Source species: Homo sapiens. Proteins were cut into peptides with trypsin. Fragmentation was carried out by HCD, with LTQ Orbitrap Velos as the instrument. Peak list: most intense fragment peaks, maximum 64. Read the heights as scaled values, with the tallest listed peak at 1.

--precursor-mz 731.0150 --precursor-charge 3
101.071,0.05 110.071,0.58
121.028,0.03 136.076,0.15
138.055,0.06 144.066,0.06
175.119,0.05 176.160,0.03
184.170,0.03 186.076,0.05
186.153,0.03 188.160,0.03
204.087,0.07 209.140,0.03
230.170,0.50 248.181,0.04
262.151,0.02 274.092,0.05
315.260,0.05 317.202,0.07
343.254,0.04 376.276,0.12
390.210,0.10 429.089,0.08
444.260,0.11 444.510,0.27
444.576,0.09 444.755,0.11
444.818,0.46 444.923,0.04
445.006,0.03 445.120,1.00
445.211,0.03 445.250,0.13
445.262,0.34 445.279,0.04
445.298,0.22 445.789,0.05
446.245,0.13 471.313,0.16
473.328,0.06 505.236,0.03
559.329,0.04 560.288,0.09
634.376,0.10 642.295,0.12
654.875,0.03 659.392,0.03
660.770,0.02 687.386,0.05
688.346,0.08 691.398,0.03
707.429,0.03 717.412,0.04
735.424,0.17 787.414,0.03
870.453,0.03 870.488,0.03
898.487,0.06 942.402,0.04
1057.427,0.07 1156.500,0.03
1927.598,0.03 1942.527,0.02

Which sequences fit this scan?
[TMT6plex]-IQYTYHVDANDHDQSR (prob. 0.99)

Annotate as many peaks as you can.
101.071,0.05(imm. Q) 110.071,0.58(imm. H)
121.028,0.03(unknown) 136.076,0.15(imm. Y)
138.055,0.06(unknown) 144.066,0.06(unknown)
175.119,0.05(y1) 176.160,0.03(unknown)
184.170,0.03(unknown) 186.076,0.05(unknown)
186.153,0.03(unknown) 188.160,0.03(unknown)
204.087,0.07(unknown) 209.140,0.03(unknown)
230.170,0.50(tag ion) 248.181,0.04(unknown)
262.151,0.02(y2) 274.092,0.05(unknown)
315.260,0.05(a1) 317.202,0.07(unknown)
343.254,0.04(b1) 376.276,0.12(unknown)
390.210,0.10(y3) 429.089,0.08(unknown)
444.260,0.11(unknown) 444.510,0.27(unknown)
444.576,0.09(unknown) 444.755,0.11(unknown)
444.818,0.46(unknown) 444.923,0.04(unknown)
445.006,0.03(unknown) 445.120,1.00(unknown)
445.211,0.03(unknown) 445.250,0.13(unknown)
445.262,0.34(unknown) 445.279,0.04(unknown)
445.298,0.22(unknown) 445.789,0.05(unknown)
446.245,0.13(unknown) 471.313,0.16(b2)
473.328,0.06(unknown) 505.236,0.03(y4)
559.329,0.04(unknown) 560.288,0.09(unknown)
634.376,0.10(b3) 642.295,0.12(y5)
654.875,0.03(unknown) 659.392,0.03(unknown)
660.770,0.02(unknown) 687.386,0.05(unknown)
688.346,0.08(unknown) 691.398,0.03(unknown)
707.429,0.03(a4) 717.412,0.04(b4-18)
735.424,0.17(b4) 787.414,0.03(unknown)
870.453,0.03(unknown) 870.488,0.03(a5)
898.487,0.06(b5) 942.402,0.04(y8)
1057.427,0.07(y9) 1156.500,0.03(y10)
1927.598,0.03(unknown) 1942.527,0.02(unknown)

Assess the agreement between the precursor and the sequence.
m/z (calc) = 731.0170; error = -2.8 ppm.

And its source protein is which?
Semenogelin-1 (SEMG1, P04279), residues 65 to 80.

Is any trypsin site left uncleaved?
No missed sites.

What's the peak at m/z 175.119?
m/z 175.119 is y1: the last residue (R), charge 1+.